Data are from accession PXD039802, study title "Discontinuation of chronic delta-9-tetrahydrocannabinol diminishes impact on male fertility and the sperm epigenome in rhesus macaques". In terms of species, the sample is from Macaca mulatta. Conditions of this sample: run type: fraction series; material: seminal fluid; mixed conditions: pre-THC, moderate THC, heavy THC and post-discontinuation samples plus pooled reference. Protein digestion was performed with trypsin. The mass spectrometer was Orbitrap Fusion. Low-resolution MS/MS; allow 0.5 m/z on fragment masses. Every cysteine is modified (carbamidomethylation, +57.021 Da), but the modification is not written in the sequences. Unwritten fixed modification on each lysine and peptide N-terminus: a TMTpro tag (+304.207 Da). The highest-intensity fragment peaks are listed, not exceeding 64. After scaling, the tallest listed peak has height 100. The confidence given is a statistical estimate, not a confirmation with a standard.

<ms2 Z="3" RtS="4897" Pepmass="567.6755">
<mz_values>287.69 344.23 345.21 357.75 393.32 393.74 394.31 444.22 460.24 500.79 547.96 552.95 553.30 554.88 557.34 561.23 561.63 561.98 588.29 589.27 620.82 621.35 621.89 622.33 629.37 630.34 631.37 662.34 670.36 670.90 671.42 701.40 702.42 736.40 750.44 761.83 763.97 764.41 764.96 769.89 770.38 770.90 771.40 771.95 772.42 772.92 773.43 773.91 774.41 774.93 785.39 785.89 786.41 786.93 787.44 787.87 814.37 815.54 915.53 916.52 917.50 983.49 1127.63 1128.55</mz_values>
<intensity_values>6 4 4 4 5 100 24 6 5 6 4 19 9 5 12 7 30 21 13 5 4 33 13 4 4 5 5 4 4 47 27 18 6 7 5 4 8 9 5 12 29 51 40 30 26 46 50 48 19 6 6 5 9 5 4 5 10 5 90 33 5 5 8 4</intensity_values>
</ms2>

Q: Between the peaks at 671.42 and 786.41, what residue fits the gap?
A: The distance between the peaks is 114.99, which fits the residue mass of aspartate (D), 115.03.

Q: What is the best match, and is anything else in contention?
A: IRPDTIIQVWR 99%

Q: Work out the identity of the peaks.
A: 287.69 is b2++, 393.74 is b4++, 444.22 is b5++, 460.24 is y3, 500.79 is b6++, 557.34 is b7++ or b2-NH3, 561.63 is precursor-H2O+++, 588.29 is y4, 589.27 is y4 isotope, 621.35 is b8++, 670.90 is b9++, 671.42 is b3, 701.40 is y5, 702.42 is y5 isotope, 764.41 is b10++, 786.41 is b4, 814.37 is y6, 815.54 is y6 isotope, 915.53 is y7, 916.52 is y7 isotope, 1127.63 is y9, 1128.55 is y9 isotope

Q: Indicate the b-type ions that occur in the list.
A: b2, b3, b4, b5, b6, b8, b9 and b10.

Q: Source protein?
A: Beta-hexosaminidase (HEXA, F7GQ07), residues 383 to 393 (other genes whose proteins hold it: 1).

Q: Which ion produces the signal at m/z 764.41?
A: m/z 764.41 is due to b10++, that is, the first 10 residues (IRPDTIIQVW), charge 2+.

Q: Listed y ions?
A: y3, y4, y5, y6, y7 and y9.